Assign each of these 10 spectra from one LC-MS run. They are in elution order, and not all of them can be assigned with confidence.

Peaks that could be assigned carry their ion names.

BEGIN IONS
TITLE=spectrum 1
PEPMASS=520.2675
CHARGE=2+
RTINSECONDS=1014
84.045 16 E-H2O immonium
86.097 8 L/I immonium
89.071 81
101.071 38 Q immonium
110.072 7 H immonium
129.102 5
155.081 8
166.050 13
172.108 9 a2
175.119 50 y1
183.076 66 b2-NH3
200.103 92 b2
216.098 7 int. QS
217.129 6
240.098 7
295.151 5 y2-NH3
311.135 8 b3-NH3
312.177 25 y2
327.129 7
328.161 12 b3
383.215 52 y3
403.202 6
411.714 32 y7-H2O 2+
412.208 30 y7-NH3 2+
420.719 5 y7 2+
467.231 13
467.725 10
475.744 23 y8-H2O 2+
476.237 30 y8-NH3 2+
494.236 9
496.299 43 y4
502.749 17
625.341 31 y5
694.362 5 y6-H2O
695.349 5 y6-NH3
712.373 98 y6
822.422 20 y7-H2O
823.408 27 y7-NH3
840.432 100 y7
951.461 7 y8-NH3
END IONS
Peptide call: AQQSEIAHR
Confidence: 0.99
Runners-up: none found
Mods: none | Elemental formula: C42H70N16O15 | Error: -0.2 ppm

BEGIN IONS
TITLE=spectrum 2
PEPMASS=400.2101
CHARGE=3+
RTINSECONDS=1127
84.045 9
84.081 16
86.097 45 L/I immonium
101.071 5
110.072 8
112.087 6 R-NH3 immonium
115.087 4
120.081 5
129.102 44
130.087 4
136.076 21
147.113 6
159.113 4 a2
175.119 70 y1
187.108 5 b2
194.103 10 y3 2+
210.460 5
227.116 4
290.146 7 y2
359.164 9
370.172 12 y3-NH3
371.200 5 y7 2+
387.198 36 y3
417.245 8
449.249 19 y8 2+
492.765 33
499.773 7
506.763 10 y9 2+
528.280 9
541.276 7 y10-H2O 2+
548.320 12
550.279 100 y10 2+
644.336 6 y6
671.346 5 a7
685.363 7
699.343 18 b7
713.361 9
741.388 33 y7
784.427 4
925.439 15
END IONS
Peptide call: VSS[Formyl]RPSGIPDR
Confidence: 0.65
Runners-up: VS[Formyl]SRPSGIPDR (0.25)

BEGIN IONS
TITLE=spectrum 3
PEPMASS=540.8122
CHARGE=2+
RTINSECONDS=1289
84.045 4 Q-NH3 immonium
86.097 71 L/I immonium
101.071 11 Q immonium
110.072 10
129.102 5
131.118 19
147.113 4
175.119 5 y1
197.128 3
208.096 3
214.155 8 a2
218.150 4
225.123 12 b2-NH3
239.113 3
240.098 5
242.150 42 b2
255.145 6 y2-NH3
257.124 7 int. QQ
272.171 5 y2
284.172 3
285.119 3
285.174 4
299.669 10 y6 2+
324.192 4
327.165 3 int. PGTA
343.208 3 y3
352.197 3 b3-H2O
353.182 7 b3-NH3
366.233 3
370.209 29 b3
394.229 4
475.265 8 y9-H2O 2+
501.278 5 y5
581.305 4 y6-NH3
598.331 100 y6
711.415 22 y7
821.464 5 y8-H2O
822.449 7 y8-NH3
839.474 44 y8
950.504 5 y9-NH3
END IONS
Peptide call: IQQLPGTAPR
Confidence: 0.99
Runners-up: none found
Mods: none | Elemental formula: C47H81N15O14 | Error: +1.0 ppm | Protein match: Ig-like domain-containing protein (A0A452TR36)

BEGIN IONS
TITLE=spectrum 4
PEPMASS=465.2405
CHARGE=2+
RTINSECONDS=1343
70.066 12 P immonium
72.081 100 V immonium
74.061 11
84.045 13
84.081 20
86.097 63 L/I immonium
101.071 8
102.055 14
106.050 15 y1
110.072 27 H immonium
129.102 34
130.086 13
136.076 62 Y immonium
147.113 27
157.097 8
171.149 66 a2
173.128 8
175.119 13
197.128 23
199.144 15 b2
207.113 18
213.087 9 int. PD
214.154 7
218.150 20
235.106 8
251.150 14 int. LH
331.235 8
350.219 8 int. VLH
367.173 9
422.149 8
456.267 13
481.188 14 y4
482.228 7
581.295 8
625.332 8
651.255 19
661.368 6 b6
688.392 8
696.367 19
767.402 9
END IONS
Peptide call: VVLHPDYS
Confidence: 0.45
Runners-up: another sequence or form (0.55)

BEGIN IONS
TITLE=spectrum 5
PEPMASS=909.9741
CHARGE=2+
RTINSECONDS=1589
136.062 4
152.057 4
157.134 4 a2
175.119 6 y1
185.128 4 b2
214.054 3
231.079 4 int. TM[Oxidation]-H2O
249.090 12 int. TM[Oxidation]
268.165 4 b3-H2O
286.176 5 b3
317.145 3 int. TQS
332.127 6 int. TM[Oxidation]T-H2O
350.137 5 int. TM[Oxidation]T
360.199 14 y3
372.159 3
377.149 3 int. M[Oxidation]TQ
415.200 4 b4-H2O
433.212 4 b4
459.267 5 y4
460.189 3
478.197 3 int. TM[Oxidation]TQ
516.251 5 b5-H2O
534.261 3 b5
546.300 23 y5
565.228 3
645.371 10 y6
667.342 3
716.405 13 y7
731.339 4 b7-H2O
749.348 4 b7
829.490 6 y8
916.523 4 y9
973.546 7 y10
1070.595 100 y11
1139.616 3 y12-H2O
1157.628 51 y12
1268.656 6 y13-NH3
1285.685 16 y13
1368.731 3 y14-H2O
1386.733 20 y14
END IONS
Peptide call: AITM[Oxidation]TQSPGSLAVSVGQR
Confidence: 0.99
Runners-up: none found
Mods: oxidation on M4 | Elemental formula: C75H131N23O27S | Error: +1.7 ppm

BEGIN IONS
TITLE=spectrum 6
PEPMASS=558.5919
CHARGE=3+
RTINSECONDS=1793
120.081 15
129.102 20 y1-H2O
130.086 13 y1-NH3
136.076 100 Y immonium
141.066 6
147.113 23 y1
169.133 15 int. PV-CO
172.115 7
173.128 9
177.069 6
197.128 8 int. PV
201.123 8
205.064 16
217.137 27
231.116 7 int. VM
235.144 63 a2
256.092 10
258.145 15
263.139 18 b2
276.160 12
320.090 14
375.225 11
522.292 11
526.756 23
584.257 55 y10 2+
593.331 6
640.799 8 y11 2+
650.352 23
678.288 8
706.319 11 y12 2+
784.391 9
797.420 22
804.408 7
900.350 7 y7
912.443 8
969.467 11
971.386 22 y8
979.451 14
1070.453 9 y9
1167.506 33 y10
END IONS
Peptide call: YVMLPVADQDNC[Carbamidomethyl]VK with a sodium ion in place of a proton (+21.982 Da); the site is not settled
Confidence: 0.90
Runners-up: none found

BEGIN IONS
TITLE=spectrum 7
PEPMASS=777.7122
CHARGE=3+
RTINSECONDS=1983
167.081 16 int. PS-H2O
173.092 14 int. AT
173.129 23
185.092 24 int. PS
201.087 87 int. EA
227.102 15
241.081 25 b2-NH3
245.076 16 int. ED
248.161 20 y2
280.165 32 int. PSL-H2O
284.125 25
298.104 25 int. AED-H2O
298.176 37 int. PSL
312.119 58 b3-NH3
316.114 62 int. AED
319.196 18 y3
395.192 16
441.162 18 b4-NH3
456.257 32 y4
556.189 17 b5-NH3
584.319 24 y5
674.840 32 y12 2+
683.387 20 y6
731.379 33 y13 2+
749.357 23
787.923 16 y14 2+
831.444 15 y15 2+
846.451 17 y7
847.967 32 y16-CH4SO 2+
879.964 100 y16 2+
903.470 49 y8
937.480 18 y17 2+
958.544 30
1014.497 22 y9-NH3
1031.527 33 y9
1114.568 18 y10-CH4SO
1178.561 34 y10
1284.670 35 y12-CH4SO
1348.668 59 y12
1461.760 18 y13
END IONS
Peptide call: QEAEDPSLLGLM[Oxidation]QGYVQHATK
Confidence: 0.99
Runners-up: none found
Mods: oxidation on M12 | Elemental formula: C100H159N27O35S | Error: -2.8 ppm | Protein match: Apolipoprotein C-III (APOC3, A0A452S109)

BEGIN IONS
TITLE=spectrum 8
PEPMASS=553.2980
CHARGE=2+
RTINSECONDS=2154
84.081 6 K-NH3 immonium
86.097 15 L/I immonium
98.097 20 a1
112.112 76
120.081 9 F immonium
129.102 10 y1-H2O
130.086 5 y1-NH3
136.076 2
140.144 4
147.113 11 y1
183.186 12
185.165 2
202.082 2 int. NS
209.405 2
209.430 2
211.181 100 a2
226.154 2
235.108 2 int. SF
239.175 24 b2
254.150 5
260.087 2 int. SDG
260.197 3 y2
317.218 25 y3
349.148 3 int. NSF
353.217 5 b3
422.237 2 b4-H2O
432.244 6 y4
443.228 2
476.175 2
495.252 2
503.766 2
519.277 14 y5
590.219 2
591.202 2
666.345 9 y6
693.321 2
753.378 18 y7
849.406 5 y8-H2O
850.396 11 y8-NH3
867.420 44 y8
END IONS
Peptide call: [Delta:H(2)C(2)]-VLNSFSDGLK
Confidence: 0.50
Runners-up: another sequence or form (0.50)

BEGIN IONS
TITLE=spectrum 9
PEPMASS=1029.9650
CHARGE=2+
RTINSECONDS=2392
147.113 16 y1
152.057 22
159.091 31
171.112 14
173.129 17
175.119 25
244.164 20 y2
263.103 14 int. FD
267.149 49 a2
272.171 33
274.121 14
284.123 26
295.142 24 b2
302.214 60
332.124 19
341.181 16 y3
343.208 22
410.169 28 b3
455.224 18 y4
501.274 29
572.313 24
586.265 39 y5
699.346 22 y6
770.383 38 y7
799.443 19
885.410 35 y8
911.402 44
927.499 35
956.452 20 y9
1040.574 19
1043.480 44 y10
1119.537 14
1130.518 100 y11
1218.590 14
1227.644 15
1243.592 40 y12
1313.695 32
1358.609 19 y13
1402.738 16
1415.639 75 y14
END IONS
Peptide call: FFDSFGDLSSADAIMNN[Ammonia-loss]PK
Confidence: 0.30
Runners-up: FFDSFGDLSSADAIMN[Ammonia-loss]NPK (0.10); another sequence or form (0.60)

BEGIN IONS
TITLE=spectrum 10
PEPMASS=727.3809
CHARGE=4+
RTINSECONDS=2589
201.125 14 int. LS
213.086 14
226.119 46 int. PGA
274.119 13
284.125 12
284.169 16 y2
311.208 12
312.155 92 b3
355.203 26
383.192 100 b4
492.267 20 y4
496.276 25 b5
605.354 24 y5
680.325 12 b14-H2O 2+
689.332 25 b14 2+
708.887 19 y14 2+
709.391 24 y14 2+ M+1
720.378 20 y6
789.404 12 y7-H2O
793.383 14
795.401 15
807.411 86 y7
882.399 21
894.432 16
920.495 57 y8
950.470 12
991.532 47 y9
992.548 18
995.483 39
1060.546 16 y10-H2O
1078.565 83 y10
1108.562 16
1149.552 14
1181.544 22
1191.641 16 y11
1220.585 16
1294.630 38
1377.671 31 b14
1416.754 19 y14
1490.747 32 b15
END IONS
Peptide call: [Delta:H(2)C(2)]-VADALTTAAGHLDDLPGALSALSDLHAHK
Confidence: 0.85
Runners-up: another sequence or form (0.15)
Mods: an acetaldehyde adduct on the N-terminus | Error: +0.4 ppm

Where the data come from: The sample was sourced from Ursus arctos arctos. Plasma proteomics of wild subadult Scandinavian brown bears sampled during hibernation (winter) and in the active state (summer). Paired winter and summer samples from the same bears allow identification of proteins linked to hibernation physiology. EDTA plasma denatured with deoxycholate, reduced, alkylated, 50K MWCO filtration, permeate trypsin digested, StageTip desalted; nanoLC (C18, 60 min gradient) Q Exactive HF, data-dependent top-20 HCD, positive mode. Conditions of this sample: material: blood plasma (EDTA); extract: 50K MWCO filter permeate. Peptides were produced with trypsin as the protease. Which instrument and fragmentation? Q Exactive HF and HCD.